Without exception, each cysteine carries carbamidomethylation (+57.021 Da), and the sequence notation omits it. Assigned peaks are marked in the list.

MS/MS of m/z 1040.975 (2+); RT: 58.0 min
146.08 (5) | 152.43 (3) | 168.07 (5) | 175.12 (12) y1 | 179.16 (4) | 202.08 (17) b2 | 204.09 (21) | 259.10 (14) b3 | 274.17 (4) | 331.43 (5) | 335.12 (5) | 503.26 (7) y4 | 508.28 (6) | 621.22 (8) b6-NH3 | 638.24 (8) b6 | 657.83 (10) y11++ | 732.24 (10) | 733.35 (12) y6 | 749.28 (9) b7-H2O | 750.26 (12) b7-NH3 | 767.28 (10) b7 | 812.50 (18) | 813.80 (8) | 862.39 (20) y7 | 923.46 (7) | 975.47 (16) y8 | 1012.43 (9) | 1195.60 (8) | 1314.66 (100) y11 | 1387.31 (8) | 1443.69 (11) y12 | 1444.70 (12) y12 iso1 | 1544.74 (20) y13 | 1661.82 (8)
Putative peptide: NSGYDTEPEIIEETNVDR (firm)
PTMs: none
Formula: C86H133N23O37
Bonds covered: 10 of 17
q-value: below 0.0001
Stretches of unproven order: N1-S2, Y4-D5, P8-I10, E13-T14, N15-D17

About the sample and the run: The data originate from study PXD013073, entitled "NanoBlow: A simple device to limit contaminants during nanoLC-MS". Sample source (organism): Mus musculus. Recorded for this sample: material: brain tryptic digest; dose: 100 ng peptide injected. enzyme=trypsin. The instrument was Q Exactive, and the fragmentation method was HCD.